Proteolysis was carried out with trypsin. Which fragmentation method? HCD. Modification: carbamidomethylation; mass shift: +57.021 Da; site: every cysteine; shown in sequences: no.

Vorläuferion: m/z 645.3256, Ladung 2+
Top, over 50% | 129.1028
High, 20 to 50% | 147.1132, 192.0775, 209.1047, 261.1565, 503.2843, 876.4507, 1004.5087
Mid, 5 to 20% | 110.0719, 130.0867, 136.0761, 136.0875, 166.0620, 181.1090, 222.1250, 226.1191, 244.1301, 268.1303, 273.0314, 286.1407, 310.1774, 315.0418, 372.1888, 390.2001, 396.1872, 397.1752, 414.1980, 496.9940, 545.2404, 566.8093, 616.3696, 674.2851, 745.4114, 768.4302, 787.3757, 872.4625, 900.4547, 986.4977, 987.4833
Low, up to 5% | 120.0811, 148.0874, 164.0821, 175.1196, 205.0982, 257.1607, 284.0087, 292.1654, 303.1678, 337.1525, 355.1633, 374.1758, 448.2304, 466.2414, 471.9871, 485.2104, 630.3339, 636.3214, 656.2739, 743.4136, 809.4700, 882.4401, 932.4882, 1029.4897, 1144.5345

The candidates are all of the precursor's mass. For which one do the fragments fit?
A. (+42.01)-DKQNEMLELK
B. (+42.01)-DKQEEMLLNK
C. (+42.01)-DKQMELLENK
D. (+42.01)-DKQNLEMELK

Answer C: (+42.01)-DKQMELLENK. Counting the matched b and y ions gives 6 for A, 8 for B, 16 for C and 6 for D.

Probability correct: 0.99
Peak labels:
147.1132	y1
261.1565	y2
390.2001	y3
503.2843	y4
616.3696	y5
745.4114	y6
876.4507	y7
1004.5087	y8
566.8093	y9^2
286.1407	b2
414.1980	b3
545.2404	b4
674.2851	b5
787.3757	b6
900.4547	b7
1029.4897	b8
129.1028	y1-18
130.0867	y1-17
244.1301	y2-17
372.1888	y3-18
986.4977	y8-18
987.4833	y8-17
268.1303	b2-18
396.1872	b3-18
397.1752	b3-17
656.2739	b5-18
882.4401	b7-18
872.4625	a7
636.3214	p-18^2
257.1607	int(KQ)
374.1758	int(MEL)